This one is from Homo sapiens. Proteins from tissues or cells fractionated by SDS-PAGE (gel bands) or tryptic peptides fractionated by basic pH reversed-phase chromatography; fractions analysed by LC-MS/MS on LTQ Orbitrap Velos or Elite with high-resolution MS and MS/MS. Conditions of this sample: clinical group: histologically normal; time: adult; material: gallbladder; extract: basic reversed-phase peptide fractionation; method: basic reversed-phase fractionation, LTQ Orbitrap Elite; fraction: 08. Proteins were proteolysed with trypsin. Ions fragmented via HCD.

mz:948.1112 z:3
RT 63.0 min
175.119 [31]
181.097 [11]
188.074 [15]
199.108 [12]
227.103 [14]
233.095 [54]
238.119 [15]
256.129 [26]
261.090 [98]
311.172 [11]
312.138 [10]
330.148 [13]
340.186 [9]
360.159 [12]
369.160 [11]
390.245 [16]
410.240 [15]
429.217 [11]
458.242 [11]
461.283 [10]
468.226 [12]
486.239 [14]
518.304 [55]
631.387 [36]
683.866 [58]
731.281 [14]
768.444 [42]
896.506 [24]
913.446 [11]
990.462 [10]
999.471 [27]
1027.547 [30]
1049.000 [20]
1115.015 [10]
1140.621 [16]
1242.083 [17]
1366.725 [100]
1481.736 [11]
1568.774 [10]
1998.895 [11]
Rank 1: MEVGPTMVGDEQSDPELMQHLGASKR
Confidence in the match: firm, 99%
Mods: none; Share of listed intensity explained: 87%; Source protein: GTP cyclohydrolase 1 feedback regulatory protein (GCHFR, P30047); Order not shown by the fragments: M1-E2, G4-M7, G9-D10, E11-Q12, S13-D14, P15-E16, S24-K25
Peak identities: y12 (1366.725), b2 (261.090), y12^2+ (683.866), y5 (518.304), a2 (233.095), y7 (768.444), y6 (631.387), y1 (175.119), y9 (1027.547), y18^2+ (999.471), int GPT (256.129), y8 (896.506), y19^2+ (1049.000), y23^2+ (1242.083), y10 (1140.621), y3 (390.245), int GPT-H2O (238.119), int PTMVG (486.239), int PE (227.103), int PTM (330.148), b3 (360.159), int PT (199.108), int PT-H2O (181.097), int PTMV (429.217), y16^2+ (913.446), int PTM-H2O (312.138), y4 (461.283), y14 (1568.774), y18-H2O^2+ (990.462), int PEL (340.186)